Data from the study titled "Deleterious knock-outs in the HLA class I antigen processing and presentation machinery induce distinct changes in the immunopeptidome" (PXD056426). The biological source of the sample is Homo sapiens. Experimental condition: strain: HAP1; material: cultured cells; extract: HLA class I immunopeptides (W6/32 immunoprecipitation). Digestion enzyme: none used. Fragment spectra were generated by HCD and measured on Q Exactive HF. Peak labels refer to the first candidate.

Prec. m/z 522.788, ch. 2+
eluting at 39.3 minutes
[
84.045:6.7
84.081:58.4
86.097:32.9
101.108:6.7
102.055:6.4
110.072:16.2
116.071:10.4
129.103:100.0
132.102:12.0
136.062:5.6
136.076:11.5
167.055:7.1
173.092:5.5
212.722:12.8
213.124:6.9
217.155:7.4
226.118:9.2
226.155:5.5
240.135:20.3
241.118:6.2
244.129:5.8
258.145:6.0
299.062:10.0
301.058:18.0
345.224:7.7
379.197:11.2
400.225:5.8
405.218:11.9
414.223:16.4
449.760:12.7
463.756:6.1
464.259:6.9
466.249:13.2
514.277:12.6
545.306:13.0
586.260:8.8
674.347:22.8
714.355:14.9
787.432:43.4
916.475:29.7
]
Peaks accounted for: y1 = 132.10 | y3 = 345.22 | y5 = 545.31 | y6 = 674.35 | y7 = 787.43 | y8 = 916.48 | b2 = 258.15 | b2-H2O = 240.14 | b2-NH3 = 241.12 | a1 = 101.11 | parent-NH3²⁺ = 514.28 | immonium E-H2O = 84.05 | immonium K-NH3 = 84.08 | immonium L/I = 86.10 | immonium E = 102.06
Best hit: KELEAEGRL
Reliability: confident, 98%
Competing matches: none close
Modified residues: none; Bond coverage: 6 of 8; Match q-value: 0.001; Residues whose order the peaks leave open: A5-E6, G7-R8